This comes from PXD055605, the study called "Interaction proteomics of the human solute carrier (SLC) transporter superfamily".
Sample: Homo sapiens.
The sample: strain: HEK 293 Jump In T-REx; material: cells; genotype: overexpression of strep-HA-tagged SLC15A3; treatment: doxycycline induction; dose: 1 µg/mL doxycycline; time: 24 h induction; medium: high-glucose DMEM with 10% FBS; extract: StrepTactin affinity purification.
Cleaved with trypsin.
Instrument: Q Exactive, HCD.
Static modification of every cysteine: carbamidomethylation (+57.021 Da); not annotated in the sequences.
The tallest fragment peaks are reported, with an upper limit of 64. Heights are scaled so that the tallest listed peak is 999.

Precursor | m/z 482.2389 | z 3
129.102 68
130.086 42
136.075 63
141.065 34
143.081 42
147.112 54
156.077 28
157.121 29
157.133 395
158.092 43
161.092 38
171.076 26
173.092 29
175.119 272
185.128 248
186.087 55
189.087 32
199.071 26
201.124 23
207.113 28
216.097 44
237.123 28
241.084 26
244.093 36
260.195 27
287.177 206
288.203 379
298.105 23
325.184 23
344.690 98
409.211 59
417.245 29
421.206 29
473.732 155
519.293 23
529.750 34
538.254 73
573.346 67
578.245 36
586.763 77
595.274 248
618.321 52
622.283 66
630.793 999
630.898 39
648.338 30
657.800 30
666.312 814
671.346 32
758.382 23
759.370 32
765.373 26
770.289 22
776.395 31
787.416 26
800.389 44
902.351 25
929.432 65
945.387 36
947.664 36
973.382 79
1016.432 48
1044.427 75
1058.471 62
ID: LAANEEEDREIR
Certainty: confident, 99%
Monoisotopic mass: 1443.6954 Da | Precursor mass error: -0.4 ppm | Bonds covered: 11 of 11 | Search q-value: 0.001 | Species: Homo sapiens | Residues the ladder does not order: none
Explained peaks: 143.081 is internal AA; 157.133 is a(2); 158.092 is y(1)-NH3; 175.119 is y(1); 185.128 is b(2); 186.087 is internal AN; 216.097 is internal NE-CO; 244.093 is internal NE; 287.177 is y(4)²⁺; 288.203 is y(2); 344.690 is y(5)²⁺; 409.211 is y(6)²⁺; 417.245 is y(3); 473.732 is y(7)²⁺; 538.254 is y(8)²⁺; 573.346 is y(4); 586.763 is y(9)-NH3²⁺; 595.274 is y(9)²⁺; 622.283 is y(10)-NH3²⁺; 630.793 is y(10)²⁺; 657.800 is y(11)-NH3²⁺; 666.312 is y(11)²⁺; 671.346 is y(5)-NH3; 800.389 is y(6)-NH3; 929.432 is y(7)-NH3; 1058.471 is y(8)-NH3